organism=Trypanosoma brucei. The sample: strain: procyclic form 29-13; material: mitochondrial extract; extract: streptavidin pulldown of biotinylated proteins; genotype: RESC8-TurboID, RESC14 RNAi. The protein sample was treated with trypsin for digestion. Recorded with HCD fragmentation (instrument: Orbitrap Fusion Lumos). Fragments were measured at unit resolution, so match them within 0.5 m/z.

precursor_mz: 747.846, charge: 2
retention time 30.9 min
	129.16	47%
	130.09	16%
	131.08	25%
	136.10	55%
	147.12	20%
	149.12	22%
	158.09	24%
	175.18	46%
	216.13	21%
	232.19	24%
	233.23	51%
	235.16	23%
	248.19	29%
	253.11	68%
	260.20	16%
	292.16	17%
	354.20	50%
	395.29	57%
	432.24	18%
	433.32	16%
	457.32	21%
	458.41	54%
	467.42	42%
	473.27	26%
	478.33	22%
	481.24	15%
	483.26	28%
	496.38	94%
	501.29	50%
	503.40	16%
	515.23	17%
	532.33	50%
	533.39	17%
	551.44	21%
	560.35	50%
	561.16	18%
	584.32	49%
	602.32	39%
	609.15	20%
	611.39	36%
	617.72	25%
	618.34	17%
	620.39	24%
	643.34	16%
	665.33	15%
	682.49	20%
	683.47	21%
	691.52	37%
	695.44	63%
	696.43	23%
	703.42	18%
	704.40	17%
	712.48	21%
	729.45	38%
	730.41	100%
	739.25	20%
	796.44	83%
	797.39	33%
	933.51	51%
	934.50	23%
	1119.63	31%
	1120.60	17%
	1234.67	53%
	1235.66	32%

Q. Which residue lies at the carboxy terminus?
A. Arginine, R.

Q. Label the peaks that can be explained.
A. 136.10 imm. Y, 158.09 y1-NH3, 175.18 y1, 232.19 y2, 233.23 a2, 395.29 y3, 433.32 b4, 467.42 y7++, 515.23 y4-NH3, 532.33 y4, 533.39 y4 13C, 560.35 y9++, 691.52 y11++, 695.44 y5, 696.43 y5 13C, 739.25 precursor-H2O++, 796.44 y6, 797.39 y6 13C, 933.51 y7, 934.50 y7 13C, 1119.63 y9, 1120.60 y9 13C, 1234.67 y10, 1235.66 y10 13C

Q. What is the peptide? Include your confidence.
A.
* LFDGEHTYHYGR - 99%

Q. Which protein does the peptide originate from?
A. Short-chain dehydrogenase, putative (Tb08.11J15.120, Q57YP3), residues 66 to 77.

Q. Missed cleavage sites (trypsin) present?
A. None present.